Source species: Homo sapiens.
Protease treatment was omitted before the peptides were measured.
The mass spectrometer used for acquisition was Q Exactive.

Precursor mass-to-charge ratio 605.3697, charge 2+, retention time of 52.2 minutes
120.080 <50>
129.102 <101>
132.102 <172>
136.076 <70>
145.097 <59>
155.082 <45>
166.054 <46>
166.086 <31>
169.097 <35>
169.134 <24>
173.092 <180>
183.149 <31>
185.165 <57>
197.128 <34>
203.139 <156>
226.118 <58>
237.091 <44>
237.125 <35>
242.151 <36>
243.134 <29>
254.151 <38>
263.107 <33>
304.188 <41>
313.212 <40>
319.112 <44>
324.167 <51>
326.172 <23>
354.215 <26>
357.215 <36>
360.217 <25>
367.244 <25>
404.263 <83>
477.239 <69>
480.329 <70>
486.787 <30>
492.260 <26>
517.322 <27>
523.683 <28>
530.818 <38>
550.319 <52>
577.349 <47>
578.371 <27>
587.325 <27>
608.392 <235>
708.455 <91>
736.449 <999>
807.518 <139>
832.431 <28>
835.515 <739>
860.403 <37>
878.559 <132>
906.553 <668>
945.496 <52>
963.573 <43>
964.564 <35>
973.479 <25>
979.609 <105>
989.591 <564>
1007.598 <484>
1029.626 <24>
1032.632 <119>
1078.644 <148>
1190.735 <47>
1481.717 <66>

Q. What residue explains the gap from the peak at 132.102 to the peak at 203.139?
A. The residue matching the gap of 71.037 is alanine (A), residue mass 71.037.

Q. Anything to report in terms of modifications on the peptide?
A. No.

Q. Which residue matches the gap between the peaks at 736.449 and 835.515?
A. Delta = 99.066; match: valine (V) (residue mass 99.068).

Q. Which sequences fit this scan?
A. {"RPILQQVATAL": "confident"}

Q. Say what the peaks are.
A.
132.10,y1
203.14,y2
304.19,y3
367.24,b3
480.33,b4
608.39,b5
736.45,b6
835.52,b7
906.55,b8
1007.60,b9
1078.64,b10
357.22,y4-18
360.22,b6-17^2+
989.59,b9-18
530.82,b10-18^2+
708.46,a6
807.52,a7
878.56,a8
979.61,a9
145.10,int. AT-28
155.08,int. AT-18
173.09,int. AT
242.15,int. LQ

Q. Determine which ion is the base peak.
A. mz=736.449; ion=b6; description=the first 6 residues (RPILQQ), charge 1+

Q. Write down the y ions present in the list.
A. y1, y2 and y3.